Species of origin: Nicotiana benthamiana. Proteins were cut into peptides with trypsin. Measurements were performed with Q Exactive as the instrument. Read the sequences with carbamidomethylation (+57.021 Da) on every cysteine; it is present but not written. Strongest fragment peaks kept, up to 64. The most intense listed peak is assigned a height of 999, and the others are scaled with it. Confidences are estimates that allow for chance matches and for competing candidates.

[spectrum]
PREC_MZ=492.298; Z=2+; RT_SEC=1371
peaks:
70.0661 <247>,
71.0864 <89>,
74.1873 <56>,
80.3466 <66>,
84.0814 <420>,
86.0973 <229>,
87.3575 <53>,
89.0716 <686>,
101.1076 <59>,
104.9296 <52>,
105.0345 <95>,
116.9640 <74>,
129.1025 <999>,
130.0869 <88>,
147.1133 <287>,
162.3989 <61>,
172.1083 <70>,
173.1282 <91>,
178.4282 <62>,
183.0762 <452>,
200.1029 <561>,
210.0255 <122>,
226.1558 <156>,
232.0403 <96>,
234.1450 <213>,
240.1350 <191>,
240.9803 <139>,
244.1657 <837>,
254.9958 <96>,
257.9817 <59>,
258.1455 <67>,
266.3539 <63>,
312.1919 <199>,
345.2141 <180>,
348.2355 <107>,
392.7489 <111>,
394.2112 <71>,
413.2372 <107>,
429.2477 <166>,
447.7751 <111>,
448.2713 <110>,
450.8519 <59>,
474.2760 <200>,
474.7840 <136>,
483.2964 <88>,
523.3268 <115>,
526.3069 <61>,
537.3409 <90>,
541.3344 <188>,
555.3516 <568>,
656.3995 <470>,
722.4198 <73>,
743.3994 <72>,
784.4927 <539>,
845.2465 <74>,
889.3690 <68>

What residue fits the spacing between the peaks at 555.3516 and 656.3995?
They sit 101.0479 apart, and that matches threonine (T) (residue mass 101.0477).

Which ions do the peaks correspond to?
129.1025	y1-H2O
244.1657	y2
555.3516	y5
200.1029	b2
784.4927	y7
656.3995	y6
183.0762	b2-NH3
84.0814	Imm-K-NH3
147.1133	y1
70.0661	Imm-P
86.0973	Imm-L/I
312.1919	int. TPI
345.2141	y3
429.2477	b4
226.1558	y2-H2O
392.7489	y7++
447.7751	y8-H2O++
448.2713	y8-NH3++
413.2372	int. TPIT
537.3409	y5-H2O
130.0869	y1-NH3
483.2964	p-H2O++
722.4198	b7-H2O
172.1083	a2
526.3069	b5
101.1076	Imm-K

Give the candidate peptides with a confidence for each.
AQKTPITPK
Match confidence: almost certain, 99%

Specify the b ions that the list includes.
b2, b4 and b5.

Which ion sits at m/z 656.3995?
m/z 656.3995 is identified as y6, representing the last 6 residues (TPITPK), charge 1+.

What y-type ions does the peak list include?
y1, y2, y3, y5, y6 and y7.

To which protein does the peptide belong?
Nucleolin 1 isoform X1 (LOC104227888, A0A1U7WV45, Nicotiana sylvestris), residues 349 to 357; it is shared, with other genes numbering 3.